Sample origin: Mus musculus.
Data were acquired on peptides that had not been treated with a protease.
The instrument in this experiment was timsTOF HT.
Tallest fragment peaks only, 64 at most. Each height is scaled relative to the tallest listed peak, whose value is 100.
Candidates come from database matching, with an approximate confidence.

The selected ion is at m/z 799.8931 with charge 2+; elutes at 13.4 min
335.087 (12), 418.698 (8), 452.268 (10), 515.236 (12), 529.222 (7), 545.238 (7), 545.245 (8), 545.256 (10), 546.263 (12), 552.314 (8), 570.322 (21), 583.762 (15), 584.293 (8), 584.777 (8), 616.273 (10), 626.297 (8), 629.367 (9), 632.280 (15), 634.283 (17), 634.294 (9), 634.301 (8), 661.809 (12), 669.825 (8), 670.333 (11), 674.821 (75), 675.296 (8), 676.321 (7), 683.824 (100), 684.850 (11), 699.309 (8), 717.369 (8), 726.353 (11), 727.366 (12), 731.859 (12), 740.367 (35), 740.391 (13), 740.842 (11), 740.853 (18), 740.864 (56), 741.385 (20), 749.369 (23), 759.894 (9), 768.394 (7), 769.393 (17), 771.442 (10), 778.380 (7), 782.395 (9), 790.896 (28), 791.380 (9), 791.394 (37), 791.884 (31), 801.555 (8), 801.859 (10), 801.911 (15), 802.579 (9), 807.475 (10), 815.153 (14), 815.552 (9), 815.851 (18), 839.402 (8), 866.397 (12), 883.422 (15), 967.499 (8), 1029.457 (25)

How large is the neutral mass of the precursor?
The expression (m/z − 1.00728) × 2 evaluates to 1597.772 Da.

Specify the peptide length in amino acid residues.
Residue count: 14.

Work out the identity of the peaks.
* 570.32 = y5
* 967.50 = y8
* 545.25 = b5
* 632.28 = b6
* 866.40 = b8
* 1029.46 = b9
* 515.24 = b9++
* 583.76 = b10++
* 634.28 = b11++
* 683.82 = b12++
* 740.37 = b13++
* 552.31 = y5-H2O
* 674.82 = b12-H2O++
* 675.30 = b12-NH3++
* 731.86 = b13-NH3++
* 790.90 = p-H2O++
* 791.38 = p-NH3++
* 791.39 = p-H2O++ M+1

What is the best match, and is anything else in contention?
RAMADSPHYHTVLT
ID confidence: 99%

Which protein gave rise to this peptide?
Cystathionine beta-synthase (Cbs, Q91WT9), residues 55 to 68.

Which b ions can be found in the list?
b5, b6, b8, b9, b10, b11, b12 and b13.

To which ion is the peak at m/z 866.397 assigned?
The identity of the m/z 866.397 peak is b8: the first 8 residues (RAMADSPH), charge 1+.

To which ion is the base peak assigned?
The ion b12++ gives the peak at m/z 683.824; it corresponds to the first 12 residues (RAMADSPHYHTV), charge 2+.